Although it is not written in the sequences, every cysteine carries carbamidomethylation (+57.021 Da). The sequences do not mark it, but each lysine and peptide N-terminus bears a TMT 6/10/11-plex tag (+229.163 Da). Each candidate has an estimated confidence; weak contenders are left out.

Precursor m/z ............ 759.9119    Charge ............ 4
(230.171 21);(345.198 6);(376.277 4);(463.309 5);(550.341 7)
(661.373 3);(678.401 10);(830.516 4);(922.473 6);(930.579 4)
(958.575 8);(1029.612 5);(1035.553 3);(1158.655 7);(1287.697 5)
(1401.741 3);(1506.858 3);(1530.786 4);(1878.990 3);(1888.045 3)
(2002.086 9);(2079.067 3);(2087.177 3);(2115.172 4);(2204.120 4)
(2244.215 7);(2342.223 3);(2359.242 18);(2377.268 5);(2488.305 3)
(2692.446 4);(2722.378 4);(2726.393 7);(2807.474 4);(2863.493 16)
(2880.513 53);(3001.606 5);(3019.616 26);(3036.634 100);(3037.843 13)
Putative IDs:
1. DKQQAEENEKNLEDQSSK 99%
Formula: C116[13C]16H218N30[15N]4O46
Calculated monoisotopic mass: 3035.6183 Da
Precursor mass error: +0.1 ppm
Matched intensity: 65%
Bond coverage: 16 of 17
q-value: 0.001
From protein: Raftlin (RFTN1, Q14699)
Order not shown by the fragments: K2-Q3
Annotated peaks:
ion	m/z
whole tag	230.17
b_1	345.20
y_1	376.28
y_2	463.31
y_3	550.34
y_4-NH3	661.37
y_4	678.40
b_3	830.52
y_6	922.47
a_4	930.58
b_4	958.58
b_5	1029.61
y_7	1035.55
b_6	1158.66
b_7	1287.70
b_8	1401.74
y_9	1506.86
b_9	1530.79
y_12	1878.99
b_10	1888.05
b_11	2002.09
y_14	2079.07
a_12	2087.18
b_12	2115.17
b_13	2244.22
b_14-NH3	2342.22
b_14	2359.24
y_17	2692.45
precursor	3036.63

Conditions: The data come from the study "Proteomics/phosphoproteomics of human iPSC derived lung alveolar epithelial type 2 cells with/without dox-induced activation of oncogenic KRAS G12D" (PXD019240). Species of origin: Homo sapiens. Sample conditions: strain: iPSC line with NKX2-1 GFP and SFTPC tdTomato reporters; material: iPSC-derived alveolar epithelial type 2 cells; genotype: doxycycline-inducible KRAS G12D in AAVS1; extract: whole proteome; tmt mix: doxycycline vs vehicle. Protein digestion was performed with trypsin. MS instrument: Q Exactive HF-X. Peaks come from MaxQuant's processed lists, in which most multiply charged fragments are given as 1+.